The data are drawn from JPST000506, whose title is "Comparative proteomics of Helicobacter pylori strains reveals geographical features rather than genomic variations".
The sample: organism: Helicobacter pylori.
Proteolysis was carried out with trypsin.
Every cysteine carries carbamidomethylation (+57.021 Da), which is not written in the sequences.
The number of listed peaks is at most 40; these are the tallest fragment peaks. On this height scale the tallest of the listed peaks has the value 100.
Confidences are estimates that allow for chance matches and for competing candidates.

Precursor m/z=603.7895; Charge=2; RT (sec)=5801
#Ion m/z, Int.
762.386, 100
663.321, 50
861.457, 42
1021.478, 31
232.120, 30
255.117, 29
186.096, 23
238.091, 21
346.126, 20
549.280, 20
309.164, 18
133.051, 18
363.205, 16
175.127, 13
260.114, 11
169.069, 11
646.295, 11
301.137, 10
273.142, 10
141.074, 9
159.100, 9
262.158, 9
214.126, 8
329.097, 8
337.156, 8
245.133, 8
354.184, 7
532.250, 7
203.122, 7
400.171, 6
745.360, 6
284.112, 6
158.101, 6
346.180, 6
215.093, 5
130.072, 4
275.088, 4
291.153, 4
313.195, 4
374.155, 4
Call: ANCVVNWTSR (0.99)
Chemical formula: C50H79N17O16S; Monoisotopic mass: 1205.5611 Da; Intensity explained: 47%
Ions assigned: 329.097 b3-NH3; 363.205 y3; 532.250 y4-NH3; 549.280 y4; 646.295 y5-NH3; 663.321 y5; 745.360 y6-NH3; 762.386 y6; 861.457 y7; 1021.478 y8